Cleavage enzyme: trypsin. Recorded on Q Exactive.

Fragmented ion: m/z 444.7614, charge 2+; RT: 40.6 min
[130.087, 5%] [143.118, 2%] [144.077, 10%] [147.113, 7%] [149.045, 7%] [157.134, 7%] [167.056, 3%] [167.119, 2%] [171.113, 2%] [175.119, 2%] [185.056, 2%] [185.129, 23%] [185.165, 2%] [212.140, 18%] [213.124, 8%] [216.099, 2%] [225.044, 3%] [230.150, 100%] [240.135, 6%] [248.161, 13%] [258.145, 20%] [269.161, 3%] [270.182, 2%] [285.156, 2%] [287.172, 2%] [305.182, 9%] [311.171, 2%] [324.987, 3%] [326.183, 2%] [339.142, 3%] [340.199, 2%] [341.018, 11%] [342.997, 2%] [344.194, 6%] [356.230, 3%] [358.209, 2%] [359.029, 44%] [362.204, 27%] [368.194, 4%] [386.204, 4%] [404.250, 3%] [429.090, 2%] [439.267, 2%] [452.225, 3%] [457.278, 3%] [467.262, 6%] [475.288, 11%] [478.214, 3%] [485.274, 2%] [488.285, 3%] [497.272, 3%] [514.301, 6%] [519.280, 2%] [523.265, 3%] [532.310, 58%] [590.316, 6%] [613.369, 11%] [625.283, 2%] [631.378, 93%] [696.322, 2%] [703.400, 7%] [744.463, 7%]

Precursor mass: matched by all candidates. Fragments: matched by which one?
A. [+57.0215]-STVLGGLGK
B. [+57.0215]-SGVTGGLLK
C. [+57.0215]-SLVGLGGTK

The peptide is [+57.0215]-SLVGLGGTK (C).

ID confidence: high
Ions assigned: y1-NH3 = 130.09, internal-GL-CO = 143.12, y1 = 147.11, internal-GL = 171.11, internal-GGT = 216.10, a2 = 230.15, b2-H2O = 240.14, y2 = 248.16, b2 = 258.15, internal-LVG = 270.18, internal-GLGG = 285.16, y3-H2O = 287.17, y3 = 305.18, y4-H2O = 344.19, y4 = 362.20, y5-H2O = 457.28, y5 = 475.29, y6-H2O = 514.30, y6 = 532.31, y7-H2O = 613.37, y7 = 631.38, y8 = 744.46